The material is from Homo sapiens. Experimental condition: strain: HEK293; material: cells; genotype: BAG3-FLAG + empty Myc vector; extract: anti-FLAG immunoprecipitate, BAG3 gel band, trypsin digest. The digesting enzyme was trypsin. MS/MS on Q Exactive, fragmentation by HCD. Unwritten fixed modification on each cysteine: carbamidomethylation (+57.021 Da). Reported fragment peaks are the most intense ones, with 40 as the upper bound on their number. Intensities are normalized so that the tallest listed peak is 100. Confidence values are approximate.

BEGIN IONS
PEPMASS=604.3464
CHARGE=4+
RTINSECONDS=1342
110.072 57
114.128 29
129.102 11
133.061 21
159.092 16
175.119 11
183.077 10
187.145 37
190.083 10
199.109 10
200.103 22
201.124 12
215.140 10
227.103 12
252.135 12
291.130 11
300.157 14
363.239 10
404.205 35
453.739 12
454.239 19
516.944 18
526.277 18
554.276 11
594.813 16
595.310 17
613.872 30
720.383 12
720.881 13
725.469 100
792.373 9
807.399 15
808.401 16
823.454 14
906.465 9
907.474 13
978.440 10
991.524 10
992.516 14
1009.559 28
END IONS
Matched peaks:
175.119 → y1
725.469 → y6
363.239 → y6^2+
613.872 → y11^2+
227.103 → b2
594.813 → b12^2+
720.383 → b15^2+
526.277 → b16^3+
199.109 → a2
252.135 → internal-PGP
110.072 → immonium H
595.310 → b12^2+ 13C
720.881 → b15^2+ 13C
Candidate: PESKPGPVGPELPPGHIPIQVIR
Estimated confidence: 70%